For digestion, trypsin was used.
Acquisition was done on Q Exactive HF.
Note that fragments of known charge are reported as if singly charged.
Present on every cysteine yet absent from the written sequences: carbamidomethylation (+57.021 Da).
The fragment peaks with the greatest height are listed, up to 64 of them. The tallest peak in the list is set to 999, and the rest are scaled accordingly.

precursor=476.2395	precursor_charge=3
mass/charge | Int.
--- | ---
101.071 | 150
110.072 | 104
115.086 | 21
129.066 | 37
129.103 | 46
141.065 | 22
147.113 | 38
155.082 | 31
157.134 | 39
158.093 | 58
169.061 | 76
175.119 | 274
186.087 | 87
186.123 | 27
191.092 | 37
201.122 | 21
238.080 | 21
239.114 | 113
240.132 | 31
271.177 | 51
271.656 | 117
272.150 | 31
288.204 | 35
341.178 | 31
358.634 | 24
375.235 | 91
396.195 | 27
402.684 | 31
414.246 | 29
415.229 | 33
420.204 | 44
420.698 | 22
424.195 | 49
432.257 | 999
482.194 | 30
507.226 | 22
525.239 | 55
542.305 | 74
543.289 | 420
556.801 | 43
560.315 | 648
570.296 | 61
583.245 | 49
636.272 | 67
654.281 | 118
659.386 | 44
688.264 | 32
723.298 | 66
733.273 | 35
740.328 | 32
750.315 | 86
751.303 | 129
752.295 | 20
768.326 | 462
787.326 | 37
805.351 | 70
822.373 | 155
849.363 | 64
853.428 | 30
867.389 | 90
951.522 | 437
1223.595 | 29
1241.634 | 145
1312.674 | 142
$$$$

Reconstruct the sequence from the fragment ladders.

Converting the precursor at m/z 476.2395 (3+) to neutral mass gives 1425.697 Da.

y series from the C-terminal end, starting value H2O + H+ (19.018):
y1 175.119: +156.101 = R
y2 288.204: +113.085 = L/I
y3 375.235: +87.031 = S
y4 432.257: +57.022 = G
y5 560.315: +128.058 = Q
y6 659.386: +99.071 = V
y(n) 1241.634: +582.248 = an open gap
End of the y ladder to MH+: 185.07 = a gap that could be A + N, or G + Q

Start at 1.007 (a proton) and follow the b series from the N-terminus:
b2 186.087: +185.080 = a gap that could be A + N, or G + Q
b4 424.195: +238.108 = a gap that could be H + T
b5 525.239: +101.044 = T
b6 654.281: +129.042 = E
b7 768.326: +114.045 = N
b8 867.389: +99.063 = V

These steps get as far as [185.080][238.108]TENVQGSLR, leaving the gaps open. Read L as L or I.

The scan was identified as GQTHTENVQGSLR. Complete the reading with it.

The gap of 185.080 is GQ, calculated 185.080.
The gap of 238.108 is TH, calculated 238.107.
Peptide mass: 1425.696 Da (calculated).

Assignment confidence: confident
Matched peaks: Q immonium 101.07 | H immonium 110.07 | a2 158.09 | b2-NH3 169.06 | y1 175.12 | b2 186.09 | internal SL 201.12 | internal TH 239.11 | y2-NH3 271.18 | y5-H2O++ 271.66 | y5-NH3++ 272.15 | y2 288.20 | y3 375.24 | y4-H2O 414.25 | y4-NH3 415.23 | b4 424.20 | y4 432.26 | b5-H2O 507.23 | b5 525.24 | y5-H2O 542.31 | y5-NH3 543.29 | y5 560.32 | b6-H2O 636.27 | b6 654.28 | y6 659.39 | a7 740.33 | b7-H2O 750.32 | b7-NH3 751.30 | b7 768.33 | b8 867.39 | y11 1241.63